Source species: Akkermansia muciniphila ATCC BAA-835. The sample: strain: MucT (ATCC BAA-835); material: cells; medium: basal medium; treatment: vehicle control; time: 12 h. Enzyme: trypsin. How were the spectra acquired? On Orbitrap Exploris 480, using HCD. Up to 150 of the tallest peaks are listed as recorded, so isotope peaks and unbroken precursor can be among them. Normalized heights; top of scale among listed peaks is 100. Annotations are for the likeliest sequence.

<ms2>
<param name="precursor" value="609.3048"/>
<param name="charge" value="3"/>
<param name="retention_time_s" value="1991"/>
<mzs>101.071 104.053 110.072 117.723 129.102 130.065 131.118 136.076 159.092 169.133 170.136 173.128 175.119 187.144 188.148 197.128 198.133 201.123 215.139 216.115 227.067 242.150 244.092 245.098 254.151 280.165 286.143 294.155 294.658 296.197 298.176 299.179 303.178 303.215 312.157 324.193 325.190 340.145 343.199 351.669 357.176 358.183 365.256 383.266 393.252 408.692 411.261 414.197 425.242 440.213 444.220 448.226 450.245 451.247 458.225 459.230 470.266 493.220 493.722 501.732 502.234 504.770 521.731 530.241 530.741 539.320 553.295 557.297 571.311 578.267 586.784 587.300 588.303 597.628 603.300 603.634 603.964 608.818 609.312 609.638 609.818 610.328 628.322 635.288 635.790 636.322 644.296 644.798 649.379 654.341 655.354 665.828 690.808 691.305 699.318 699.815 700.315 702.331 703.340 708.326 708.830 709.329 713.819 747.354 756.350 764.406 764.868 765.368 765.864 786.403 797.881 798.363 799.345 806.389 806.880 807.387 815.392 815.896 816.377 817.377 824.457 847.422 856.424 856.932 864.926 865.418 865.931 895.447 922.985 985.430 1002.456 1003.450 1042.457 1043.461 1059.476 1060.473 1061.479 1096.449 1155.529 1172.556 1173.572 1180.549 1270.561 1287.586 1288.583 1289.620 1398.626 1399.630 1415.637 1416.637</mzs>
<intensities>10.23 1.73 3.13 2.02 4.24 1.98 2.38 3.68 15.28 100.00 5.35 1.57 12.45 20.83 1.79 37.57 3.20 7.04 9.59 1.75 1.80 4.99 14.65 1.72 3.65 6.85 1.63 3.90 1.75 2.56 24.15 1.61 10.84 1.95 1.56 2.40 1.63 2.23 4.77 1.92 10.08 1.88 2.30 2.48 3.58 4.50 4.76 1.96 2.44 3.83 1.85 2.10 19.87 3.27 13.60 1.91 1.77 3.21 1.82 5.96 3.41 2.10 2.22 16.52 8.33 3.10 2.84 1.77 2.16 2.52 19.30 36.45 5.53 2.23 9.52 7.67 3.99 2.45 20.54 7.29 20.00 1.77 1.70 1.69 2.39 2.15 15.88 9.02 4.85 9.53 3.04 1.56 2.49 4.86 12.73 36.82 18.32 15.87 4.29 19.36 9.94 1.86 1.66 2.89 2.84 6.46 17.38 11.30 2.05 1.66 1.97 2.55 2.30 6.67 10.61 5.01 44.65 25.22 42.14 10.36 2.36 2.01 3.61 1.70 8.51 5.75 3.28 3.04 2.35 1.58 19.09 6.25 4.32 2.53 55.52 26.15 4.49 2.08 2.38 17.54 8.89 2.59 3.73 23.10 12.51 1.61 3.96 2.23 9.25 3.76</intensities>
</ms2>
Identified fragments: 175.12 (y1), 303.18 (y2), 450.25 (y3), 587.30 (y4), 294.16 (y4^2), 702.33 (y5), 351.67 (y5^2), 816.38 (y6), 408.69 (y6^2), 1002.46 (y7), 501.73 (y7^2), 1059.48 (y8), 530.24 (y8^2), 1172.56 (y9), 586.78 (y9^2), 1287.59 (y10), 644.30 (y10^2), 1415.64 (y11), 708.33 (y11^2), 764.87 (y12^2), 815.39 (y13^2), 864.93 (y14^2), 197.13 (b2), 298.18 (b3), 411.26 (b4), 539.32 (b5), 654.34 (b6), 824.46 (b8), 798.36 (y6-H2O), 799.35 (y6-NH3), 985.43 (y7-NH3), 493.22 (y7-NH3^2), 1042.46 (y8-NH3), 521.73 (y8-NH3^2), 1155.53 (y9-NH3), 578.27 (y9-NH3^2), 1270.56 (y10-NH3), 635.29 (y10-H2O^2), 1398.63 (y11-NH3), 699.32 (y11-H2O^2), 699.82 (y11-NH3^2), 756.35 (y12-NH3^2), 806.39 (y13-H2O^2), 806.88 (y13-NH3^2), 280.17 (b3-H2O), 393.25 (b4-H2O), 169.13 (a2), 383.27 (a4), 603.30 (parent-H2O^3), 173.13 (internal VT-CO), 187.14 (internal TL-CO), 201.12 (internal VT), 215.14 (internal TL), 242.15 (internal LQ), 244.09 (internal QD), 343.20 (internal TLQ), 357.18 (internal LQD), 414.20 (internal QDLG), 458.23 (internal TLQD), 101.07 (Q immonium), 110.07 (H immonium), 159.09 (W immonium), 170.14 (a2 M+1), 188.15 (internal TL-CO M+1), 198.13 (b2 M+1), 294.66 (y4^2 M+1), 299.18 (b3 M+1), 358.18 (internal LQD M+1), 451.25 (y3 M+1), 459.23 (internal TLQD M+1), 493.72 (y7-NH3^2 M+1), 502.23 (y7^2 M+1), 530.74 (y8^2 M+1), 588.30 (y4 M+1), 603.63 (parent-H2O^3 M+1), 603.96 (parent-H2O^3 M+2), 635.79 (y10-H2O^2 M+1), 644.80 (y10^2 M+1), 700.32 (y11-NH3^2 M+1), 703.34 (y5 M+1), 708.83 (y11^2 M+1), 709.33 (y11^2 M+2), 765.37 (y12^2 M+1), 765.86 (y12^2 M+2), 807.39 (y13-NH3^2 M+1), 815.90 (y13^2 M+1), 817.38 (y6 M+1), 1003.45 (y7 M+1), 1043.46 (y8-NH3 M+1), 1060.47 (y8 M+1), 1061.48 (y8 M+2), 1288.58 (y10 M+1), 1399.63 (y11-NH3 M+1), 1416.64 (y11 M+1)
First choice: PVTLQDLGWNDHFQR
Estimated confidence: very strong
Could also be: nothing close
Chemical formula: C82H120N24O24
Calculated monoisotopic mass: 1824.8907 Da
Mass error: +1.0 ppm
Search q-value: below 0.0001
Taxon: Akkermansia muciniphila
Precursor neutral mass: 1824.893 Da
Order taken from the database: none